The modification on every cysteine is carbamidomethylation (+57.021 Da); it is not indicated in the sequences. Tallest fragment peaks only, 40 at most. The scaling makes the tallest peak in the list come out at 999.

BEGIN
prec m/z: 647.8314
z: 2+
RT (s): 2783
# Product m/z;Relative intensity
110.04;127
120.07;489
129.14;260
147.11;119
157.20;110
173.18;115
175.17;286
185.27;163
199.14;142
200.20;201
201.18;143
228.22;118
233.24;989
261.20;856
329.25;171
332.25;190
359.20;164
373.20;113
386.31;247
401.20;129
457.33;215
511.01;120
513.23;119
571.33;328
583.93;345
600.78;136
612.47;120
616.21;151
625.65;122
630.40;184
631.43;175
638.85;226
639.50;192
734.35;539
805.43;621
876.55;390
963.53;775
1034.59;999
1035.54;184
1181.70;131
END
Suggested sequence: IFASAAYNAGPGR (99%)
Mods: none
Monoisotopic mass: 1293.6466 Da
Mass error: +1.3 ppm
Matched intensity: 70%
Backbone bonds with an ion: 11 of 12
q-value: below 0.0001
Observed mass: 1293.648 Da
Residues whose order the peaks leave open: P11-G12
Peak assignments: y1 +R = 175.17, y3 +PG = 329.25, y4 +G = 386.31, y5 +A = 457.33, y6 +N = 571.33, y7 +Y = 734.35, y8 +A = 805.43, y9 +A = 876.55, y10 +S = 963.53, y11 +A = 1034.59, y12 +F = 1181.70, b2 +IF = 261.20, b3 +A = 332.25, y1-18 = 157.20, b4-18 = 401.20, a2 = 233.24, parent-18(2+) = 638.85, Imm-F = 120.07, y11 iso1 = 1035.54

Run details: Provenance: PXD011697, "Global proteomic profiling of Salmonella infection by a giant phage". The sample: organism: Salmonella enterica serovar Typhimurium; material: cells; medium: M9CA medium with glucose. The digest was prepared with trypsin. These spectra were measured on Orbitrap Fusion Lumos. The fragment scans are low resolution (about ±0.5 m/z).